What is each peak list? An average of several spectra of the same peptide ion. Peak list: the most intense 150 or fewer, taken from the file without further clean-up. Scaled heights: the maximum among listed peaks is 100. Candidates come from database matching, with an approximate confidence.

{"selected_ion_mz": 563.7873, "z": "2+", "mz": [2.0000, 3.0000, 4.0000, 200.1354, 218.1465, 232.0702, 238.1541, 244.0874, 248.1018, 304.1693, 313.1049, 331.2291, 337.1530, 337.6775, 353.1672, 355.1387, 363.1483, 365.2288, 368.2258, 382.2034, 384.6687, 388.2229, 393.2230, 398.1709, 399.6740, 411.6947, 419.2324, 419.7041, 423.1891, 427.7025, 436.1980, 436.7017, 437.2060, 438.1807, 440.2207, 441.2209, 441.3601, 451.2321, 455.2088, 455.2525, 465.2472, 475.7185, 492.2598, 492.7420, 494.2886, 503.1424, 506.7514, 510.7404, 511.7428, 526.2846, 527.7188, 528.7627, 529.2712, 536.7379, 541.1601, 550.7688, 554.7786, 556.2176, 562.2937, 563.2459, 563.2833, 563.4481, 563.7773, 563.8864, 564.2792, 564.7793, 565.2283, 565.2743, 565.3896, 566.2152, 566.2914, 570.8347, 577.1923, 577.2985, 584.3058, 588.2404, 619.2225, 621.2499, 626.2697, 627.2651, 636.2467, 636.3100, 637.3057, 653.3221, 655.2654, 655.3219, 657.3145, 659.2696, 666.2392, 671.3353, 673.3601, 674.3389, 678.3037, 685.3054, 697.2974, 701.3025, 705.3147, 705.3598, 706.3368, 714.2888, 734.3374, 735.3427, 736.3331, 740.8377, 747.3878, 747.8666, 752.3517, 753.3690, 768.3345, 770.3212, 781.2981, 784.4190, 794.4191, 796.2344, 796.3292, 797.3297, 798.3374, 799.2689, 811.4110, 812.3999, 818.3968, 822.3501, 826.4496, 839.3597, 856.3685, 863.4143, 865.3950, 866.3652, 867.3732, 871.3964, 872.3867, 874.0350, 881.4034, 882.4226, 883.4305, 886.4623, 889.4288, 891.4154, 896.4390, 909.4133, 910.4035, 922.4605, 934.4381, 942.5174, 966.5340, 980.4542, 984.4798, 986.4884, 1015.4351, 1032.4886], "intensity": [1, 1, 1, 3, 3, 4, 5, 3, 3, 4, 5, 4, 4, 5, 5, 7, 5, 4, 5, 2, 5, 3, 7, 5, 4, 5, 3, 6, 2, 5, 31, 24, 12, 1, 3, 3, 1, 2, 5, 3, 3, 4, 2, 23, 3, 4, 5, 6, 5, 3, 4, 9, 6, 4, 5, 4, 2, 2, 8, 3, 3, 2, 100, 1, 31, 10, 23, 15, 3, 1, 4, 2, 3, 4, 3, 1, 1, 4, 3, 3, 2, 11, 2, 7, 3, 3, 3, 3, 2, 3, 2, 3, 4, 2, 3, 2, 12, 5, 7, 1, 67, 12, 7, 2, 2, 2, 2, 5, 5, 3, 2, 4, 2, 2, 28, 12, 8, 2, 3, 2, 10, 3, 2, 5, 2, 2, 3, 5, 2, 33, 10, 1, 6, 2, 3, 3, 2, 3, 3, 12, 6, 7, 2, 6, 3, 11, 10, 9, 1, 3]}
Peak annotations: 218.1465 = y2+ +AK, 331.2291 = y3+ +L, 734.3374 = y7+, 871.3964 = y8+ +H, 436.1980 = y8++, 984.4798 = y9+ +L, 492.7420 = y9++, 393.2230 = b4+, 796.3292 = b8+, 909.4133 = b9+ +L, 455.2088 = b9++, 980.4542 = b10+ +A, 200.1354 = y2-H2O+, 238.1541 = b3-H2O+, 365.2288 = a4+, 768.3345 = a8+, 554.7786 = prec-H2O++, 563.7773 = prec++, 232.0702 = internal AC(cam), 244.0874 = internal GDA, 423.1891 = internal LHGD, 436.7017 = y8++ isotope, 437.2060 = y8++ 2nd isotope, 564.2792 = prec++ isotope, 564.7793 = prec++ 2nd isotope, 735.3427 = y7+ isotope, 797.3297 = b8+ isotope, 798.3374 = b8+ 2nd isotope, 872.3867 = y8+ isotope, 910.4035 = b9+ isotope
Candidate: AALHGDAC(cam)LAK [firm]
Modified residues: carbamidomethylation on C8
Calculated mass: 1125.5601 Da
Backbone bonds with an ion: 6 of 10
Stretches of unproven order: G5-C8

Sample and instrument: The analysed material came from Zea mays. Tandem mass spectra were obtained by CID.